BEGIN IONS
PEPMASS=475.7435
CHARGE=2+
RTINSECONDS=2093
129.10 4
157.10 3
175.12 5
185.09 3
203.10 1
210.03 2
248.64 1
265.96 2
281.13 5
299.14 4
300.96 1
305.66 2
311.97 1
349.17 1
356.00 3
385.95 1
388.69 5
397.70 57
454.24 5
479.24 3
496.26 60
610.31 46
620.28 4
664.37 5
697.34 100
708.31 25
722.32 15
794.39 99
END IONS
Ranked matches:
1) [Carbamyl]-IPSNPSHR: 0.90
Formula: C39H63N15O13; Matched intensity: 87%; Bonds covered: 5 of 7; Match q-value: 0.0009; Source protein: EGF-containing fibulin-like extracellular matrix protein 1 (EFEMP1, Q12805); Measured neutral mass: 949.472 Da
Assignments: 129.10 [a(1)], 157.10 [b(1)], 175.12 [y(1)], 185.09 [internal PS], 248.64 [y(4)^2+], 281.13 [internal PSN-18], 299.14 [internal PSN], 305.66 [y(5)^2+], 349.17 [y(6)^2+], 388.69 [b(7)^2+], 397.70 [y(7)^2+], 479.24 [y(4)-17], 496.26 [y(4)], 610.31 [y(5)], 620.28 [internal PSNPSH], 697.34 [y(6)], 794.39 [y(7)]

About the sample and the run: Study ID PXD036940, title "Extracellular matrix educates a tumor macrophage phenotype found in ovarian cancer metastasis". The sample under study is from Homo sapiens. The sample: clinical group: ovarian cancer metastasis; extract: ECM enrichment, urea solubilization, trypsin digest. The digest was prepared with trypsin. Instrument: Q Exactive.